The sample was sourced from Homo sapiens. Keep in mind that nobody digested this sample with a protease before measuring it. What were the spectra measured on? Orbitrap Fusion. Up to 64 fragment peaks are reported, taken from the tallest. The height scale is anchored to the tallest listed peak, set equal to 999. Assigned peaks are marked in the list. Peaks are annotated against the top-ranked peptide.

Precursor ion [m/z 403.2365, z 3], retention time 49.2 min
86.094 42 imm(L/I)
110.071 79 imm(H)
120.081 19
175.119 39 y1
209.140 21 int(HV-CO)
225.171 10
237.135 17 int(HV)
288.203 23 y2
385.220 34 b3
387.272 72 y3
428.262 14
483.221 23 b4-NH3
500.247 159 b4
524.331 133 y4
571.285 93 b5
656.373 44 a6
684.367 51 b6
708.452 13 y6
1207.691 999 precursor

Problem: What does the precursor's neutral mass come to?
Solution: The m/z less the proton mass (1.00728), all multiplied by 3, is 1206.688 Da.

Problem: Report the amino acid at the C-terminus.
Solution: Arginine (R).

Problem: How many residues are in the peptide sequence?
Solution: Its length is 10 residues.

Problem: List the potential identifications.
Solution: {"RLDDAIHVLR": "almost certain"}

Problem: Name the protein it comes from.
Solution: Transcription factor 4 (TCF4, P15884), residues 392 to 401 (not unique: other genes encoding it, 1).

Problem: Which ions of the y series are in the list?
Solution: y1, y2, y3, y4 and y6.